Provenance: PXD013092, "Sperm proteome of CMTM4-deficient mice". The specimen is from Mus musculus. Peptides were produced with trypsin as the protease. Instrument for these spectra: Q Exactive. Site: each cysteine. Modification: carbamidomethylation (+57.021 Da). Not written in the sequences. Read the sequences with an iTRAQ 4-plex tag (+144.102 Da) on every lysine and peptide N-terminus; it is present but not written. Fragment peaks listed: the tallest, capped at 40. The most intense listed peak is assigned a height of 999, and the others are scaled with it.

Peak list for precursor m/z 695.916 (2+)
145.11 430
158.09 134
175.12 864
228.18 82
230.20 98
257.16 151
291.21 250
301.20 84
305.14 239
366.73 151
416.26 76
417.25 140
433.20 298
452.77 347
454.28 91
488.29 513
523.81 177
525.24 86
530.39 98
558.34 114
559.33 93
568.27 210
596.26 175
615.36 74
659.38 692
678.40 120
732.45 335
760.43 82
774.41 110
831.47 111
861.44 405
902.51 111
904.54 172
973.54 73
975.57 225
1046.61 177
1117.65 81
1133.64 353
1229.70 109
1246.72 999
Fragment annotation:
145.11: cleaved tag
158.09: y1-NH3+
175.12: y1+
230.20: a1+
257.16: y2-NH3+
416.26: y4+
417.25: b5++
452.77: b6++
488.29: b7++
523.81: b8++
530.39: b2+
558.34: y6+
559.33: b9++
659.38: y7+
732.45: b4+
774.41: y8+
861.44: y9+
904.54: b6+
975.57: b7+
1046.61: b8+
1117.65: b9+
1133.64: y10+
Best match: LKSDTAAAAVR, 0.99
Modifications: only the fixed ones | Formula: C54[13C]6H107N17[15N]2O18 | Share of listed intensity explained: 63% | Backbone bonds with an ion: 10 of 10 | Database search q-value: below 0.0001 | Taxon: Mus musculus | Observed mass: 1389.817 Da | Order not fixed by the main ion series: none